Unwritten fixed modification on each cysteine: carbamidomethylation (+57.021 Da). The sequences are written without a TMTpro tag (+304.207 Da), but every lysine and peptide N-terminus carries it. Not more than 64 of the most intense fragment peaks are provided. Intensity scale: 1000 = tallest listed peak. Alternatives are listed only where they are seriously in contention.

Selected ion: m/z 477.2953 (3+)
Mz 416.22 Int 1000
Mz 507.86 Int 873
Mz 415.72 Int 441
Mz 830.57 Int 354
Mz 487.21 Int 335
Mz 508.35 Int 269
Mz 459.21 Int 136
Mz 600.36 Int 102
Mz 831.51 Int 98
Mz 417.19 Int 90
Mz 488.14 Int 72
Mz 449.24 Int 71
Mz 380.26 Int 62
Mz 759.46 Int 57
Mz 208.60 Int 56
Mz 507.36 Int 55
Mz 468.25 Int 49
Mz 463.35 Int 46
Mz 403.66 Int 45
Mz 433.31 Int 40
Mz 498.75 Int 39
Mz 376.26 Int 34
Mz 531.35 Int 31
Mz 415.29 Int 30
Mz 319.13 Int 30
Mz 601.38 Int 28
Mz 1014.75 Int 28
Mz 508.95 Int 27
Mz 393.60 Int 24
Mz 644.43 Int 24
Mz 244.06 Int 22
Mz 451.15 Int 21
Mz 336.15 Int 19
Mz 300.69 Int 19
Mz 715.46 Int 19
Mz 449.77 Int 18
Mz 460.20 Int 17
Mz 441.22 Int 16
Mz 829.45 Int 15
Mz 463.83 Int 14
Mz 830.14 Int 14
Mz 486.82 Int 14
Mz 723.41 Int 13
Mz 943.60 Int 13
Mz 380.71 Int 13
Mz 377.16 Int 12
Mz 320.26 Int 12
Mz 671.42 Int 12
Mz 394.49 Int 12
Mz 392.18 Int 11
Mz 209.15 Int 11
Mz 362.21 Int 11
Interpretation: LLLDALAPGSR
Probability: 99%
Formula: C58[13C]7H113N15[15N]2O18; Calculated mass: 1428.8625 Da; Precursor error: +1.1 ppm; Share of listed intensity explained: 76%; Bonds covered: 7 of 10; From protein: Putative methyltransferase (KY5_5166c, A0A291QFD0); Position in protein: 35-45; Organism: Streptomyces formicae; Neutral mass: 1428.864 Da
Fragment assignments: 208.60 -> y4^2+ | 319.13 -> y3 | 393.60 -> y8^2+ | 415.72 -> b5^2+ | 416.22 -> y4 | 417.19 -> y4 13C | 463.35 -> b6-H2O^2+ | 487.21 -> y5 | 488.14 -> y5 13C | 507.86 -> b7^2+ | 531.35 -> b2 | 600.36 -> y6 | 601.38 -> y6 13C | 644.43 -> b3 | 759.46 -> b4 | 830.57 -> b5 | 831.51 -> b5 13C | 943.60 -> b6 | 1014.75 -> b7

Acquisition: Derived from Streptomyces formicae. Cleavage enzyme: trypsin. Instrument: Orbitrap Eclipse, CID. Fragment m/z values are accurate only to about 0.5.